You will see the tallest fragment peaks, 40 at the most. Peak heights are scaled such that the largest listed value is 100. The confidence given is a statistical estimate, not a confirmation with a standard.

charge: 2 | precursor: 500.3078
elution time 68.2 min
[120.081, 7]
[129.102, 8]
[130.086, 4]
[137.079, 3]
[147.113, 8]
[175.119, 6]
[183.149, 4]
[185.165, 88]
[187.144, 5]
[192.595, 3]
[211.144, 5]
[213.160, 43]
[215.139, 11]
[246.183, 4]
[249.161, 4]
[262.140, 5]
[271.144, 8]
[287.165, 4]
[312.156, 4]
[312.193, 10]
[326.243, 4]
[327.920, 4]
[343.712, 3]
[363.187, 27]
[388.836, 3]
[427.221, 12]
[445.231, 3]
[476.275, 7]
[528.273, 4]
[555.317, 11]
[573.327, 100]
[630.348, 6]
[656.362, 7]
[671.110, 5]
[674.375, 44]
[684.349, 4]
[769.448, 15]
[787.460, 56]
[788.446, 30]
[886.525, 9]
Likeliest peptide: LVITPLTDK
ID confidence: very strong
Modifications: none | Chemical formula: C46H82N10O14 | Calculated monoisotopic mass: 998.6012 Da | Matched intensity: 83% | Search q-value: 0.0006 | From protein: Dynein heavy chain hydrolytic ATP-binding dynein motor region domain-containing protein (g.6436, A0A1B6EXD5) | Position in protein: 75-83 | Observed mass: 998.601 Da
Peak labels: y5 (573.327); a2 (185.165); y7 (787.460); y6 (674.375); b2 (213.160); y3 (363.187); y7-H2O (769.448); internal PLTD (427.221); y5-H2O (555.317); internal IT (215.139); internal ITP (312.193); y8 (886.525); y1 (147.113); y1-H2O (129.102); y4 (476.275); y6-H2O (656.362); internal PL (211.144); internal IT-CO (187.144); y2 (262.140); y5²⁺ (287.165); y1-NH3 (130.086); internal PL-CO (183.149); b3 (326.243)

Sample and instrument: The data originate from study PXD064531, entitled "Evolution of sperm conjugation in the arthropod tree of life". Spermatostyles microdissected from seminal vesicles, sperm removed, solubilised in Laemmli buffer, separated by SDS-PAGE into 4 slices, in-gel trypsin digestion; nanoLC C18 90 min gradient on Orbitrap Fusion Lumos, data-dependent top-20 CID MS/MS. The sample: organism: Lepyronia quadrangularis; material: spermatostyles (pooled from several males); extract: SDS-PAGE gel slice, in-gel tryptic digest; fraction: gel slice 1. enzyme=trypsin. The instrument used was Orbitrap Fusion Lumos.